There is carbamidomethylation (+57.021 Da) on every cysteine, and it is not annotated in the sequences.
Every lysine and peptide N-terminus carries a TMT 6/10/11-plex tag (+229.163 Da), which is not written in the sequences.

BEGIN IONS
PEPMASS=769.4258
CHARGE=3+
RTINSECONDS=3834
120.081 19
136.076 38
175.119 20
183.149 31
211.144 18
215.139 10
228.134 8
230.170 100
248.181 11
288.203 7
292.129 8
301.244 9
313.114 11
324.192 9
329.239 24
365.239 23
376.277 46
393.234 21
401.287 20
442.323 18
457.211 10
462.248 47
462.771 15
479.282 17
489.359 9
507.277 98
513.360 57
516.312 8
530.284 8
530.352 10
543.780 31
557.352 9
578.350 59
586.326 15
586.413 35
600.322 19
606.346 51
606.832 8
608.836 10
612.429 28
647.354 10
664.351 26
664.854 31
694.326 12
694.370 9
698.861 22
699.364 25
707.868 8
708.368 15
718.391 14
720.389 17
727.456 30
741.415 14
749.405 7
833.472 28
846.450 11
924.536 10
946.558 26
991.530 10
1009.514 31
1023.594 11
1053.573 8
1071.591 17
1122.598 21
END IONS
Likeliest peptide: VIAVDQSEILYQAMDIIR
Certainty: firm, 99%
Modifications: only the fixed ones
Monoisotopic mass: 2305.2555 Da
Mass error: +0.0 ppm
Share of listed intensity explained: 34%
Observed mass: 2305.256 Da
Order not fixed by the main ion series: Q6-E8
Peak identities: 136.076 is immonium Y | 175.119 is y1 | 230.170 is cleaved tag | 288.203 is y2 | 301.244 is a1 | 329.239 is b1 | 401.287 is y3 | 442.323 is b2 | 513.360 is b3 | 516.312 is y4 | 612.429 is b4 | 647.354 is y5 | 718.391 is y6 | 727.456 is b5 | 846.450 is y7 | 924.536 is b7-H2O | 1009.514 is y8 | 1053.573 is b8-H2O | 1071.591 is b8 | 1122.598 is y9

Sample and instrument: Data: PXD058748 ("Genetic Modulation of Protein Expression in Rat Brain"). The sample derives from Rattus norvegicus. Conditions of this sample: material: whole brain. Proteins were subjected to digestion with trypsin. Instrument: Orbitrap Fusion; fragmentation: HCD.